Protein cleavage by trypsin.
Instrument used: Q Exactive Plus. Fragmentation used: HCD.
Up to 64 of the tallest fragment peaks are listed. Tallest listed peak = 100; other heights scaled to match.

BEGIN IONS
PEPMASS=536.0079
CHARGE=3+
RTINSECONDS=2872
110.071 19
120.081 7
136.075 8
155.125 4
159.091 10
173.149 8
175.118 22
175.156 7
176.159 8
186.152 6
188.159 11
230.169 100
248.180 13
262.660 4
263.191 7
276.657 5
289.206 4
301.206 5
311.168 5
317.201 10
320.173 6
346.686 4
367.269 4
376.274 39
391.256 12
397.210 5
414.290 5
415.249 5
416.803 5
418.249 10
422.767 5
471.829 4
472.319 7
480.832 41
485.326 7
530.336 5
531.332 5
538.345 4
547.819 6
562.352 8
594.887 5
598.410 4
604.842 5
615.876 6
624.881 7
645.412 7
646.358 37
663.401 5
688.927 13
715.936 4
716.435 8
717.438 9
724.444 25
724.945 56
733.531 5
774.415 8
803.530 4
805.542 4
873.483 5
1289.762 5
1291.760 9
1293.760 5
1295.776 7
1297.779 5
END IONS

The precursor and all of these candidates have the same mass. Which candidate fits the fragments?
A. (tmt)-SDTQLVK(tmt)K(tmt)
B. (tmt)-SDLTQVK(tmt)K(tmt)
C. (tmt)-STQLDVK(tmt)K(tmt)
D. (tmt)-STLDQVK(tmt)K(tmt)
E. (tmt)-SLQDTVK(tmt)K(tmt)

D = (tmt)-STLDQVK(tmt)K(tmt). In terms of matched b and y ions, the counts are 9 for A, 11 for B, 11 for C, 15 for D and 9 for E.

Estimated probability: 0.99
What each peak is:
| m/z | ion |
|---|---|
| 376.27 | y1 |
| 733.53 | y2 |
| 367.27 | y2++ |
| 416.80 | y3++ |
| 480.83 | y4++ |
| 538.35 | y5++ |
| 594.89 | y6++ |
| 645.41 | y7++ |
| 317.20 | b1 |
| 418.25 | b2 |
| 531.33 | b3 |
| 646.36 | b4 |
| 774.42 | b5 |
| 873.48 | b6 |
| 615.88 | b7++ |
| 472.32 | y4-NH3++ |
| 289.21 | a1 |
| 530.34 | precursor-NH3+++ |
| 230.17 | tag ion |